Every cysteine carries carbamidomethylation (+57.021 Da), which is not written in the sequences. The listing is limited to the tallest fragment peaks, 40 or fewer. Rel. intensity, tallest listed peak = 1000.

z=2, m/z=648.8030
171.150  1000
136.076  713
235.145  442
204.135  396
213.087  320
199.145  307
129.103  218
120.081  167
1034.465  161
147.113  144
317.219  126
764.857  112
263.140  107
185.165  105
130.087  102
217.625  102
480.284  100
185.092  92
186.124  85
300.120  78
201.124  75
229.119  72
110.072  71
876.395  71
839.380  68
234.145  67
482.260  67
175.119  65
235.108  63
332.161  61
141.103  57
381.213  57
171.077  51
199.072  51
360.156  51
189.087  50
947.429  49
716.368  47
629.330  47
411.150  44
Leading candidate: VYSACSFTFSK, probability 99%
Mods: only the fixed ones; Chemical formula: C59H85N13O18S; Monoisotopic mass: 1295.5856 Da; Explained intensity: 42%; Cleavages seen: 9 of 10; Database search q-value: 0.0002; Order taken from the database: V1-Y2
Fragment annotation: {"y1": 147.11, "y2": 234.15, "y3": 381.21, "y4": 482.26, "y5": 629.33, "y6": 716.37, "y7": 876.40, "y8": 947.43, "y9": 1034.47, "b2": 263.14, "y1-18": 129.10, "y1-17": 130.09, "b3-18": 332.16, "a2": 235.15, "imm(F)": 120.08, "imm(Y)": 136.08}

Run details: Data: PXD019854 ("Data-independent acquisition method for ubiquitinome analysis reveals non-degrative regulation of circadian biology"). In terms of species, the sample is from Homo sapiens. Digestion: trypsin. The mass spectrometer used was Q Exactive, with HCD as the fragmentation method.